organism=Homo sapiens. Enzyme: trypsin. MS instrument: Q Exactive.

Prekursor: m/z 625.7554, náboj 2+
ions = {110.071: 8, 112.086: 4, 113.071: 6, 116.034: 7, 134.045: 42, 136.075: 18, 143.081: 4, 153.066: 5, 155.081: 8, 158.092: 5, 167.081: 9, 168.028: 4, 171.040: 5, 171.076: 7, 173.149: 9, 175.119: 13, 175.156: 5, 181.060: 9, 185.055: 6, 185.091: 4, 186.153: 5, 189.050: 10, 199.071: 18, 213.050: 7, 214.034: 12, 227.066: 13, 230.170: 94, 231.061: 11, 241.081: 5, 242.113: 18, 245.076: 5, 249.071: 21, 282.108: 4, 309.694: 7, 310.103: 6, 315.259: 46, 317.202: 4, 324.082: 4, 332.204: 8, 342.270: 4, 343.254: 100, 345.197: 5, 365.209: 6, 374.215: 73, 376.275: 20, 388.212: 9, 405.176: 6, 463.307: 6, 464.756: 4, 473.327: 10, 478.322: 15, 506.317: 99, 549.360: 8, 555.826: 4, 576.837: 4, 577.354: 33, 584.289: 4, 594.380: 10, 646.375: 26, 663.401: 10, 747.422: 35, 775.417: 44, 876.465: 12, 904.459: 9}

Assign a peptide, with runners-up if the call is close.
* [+229.1629]-IYAS[+79.9663]EEDD, 99%

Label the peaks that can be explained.
116.034,y1-H2O
134.045,y1
136.075,Imm-Y
227.066,internal ED-H2O
230.170,whole tag
231.061,y2-H2O
245.076,internal ED
249.071,y2
315.259,a1
343.254,b1
478.322,a2
506.317,b2
549.360,a3
577.354,b3
646.375,b4-H3PO4
775.417,b5-H3PO4
904.459,b6-H3PO4

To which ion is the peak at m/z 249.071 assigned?
m/z 249.071: y2, the last 2 residues (DD), charge 1+.

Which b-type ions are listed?
b1, b2 and b3.

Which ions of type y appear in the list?
y1 and y2.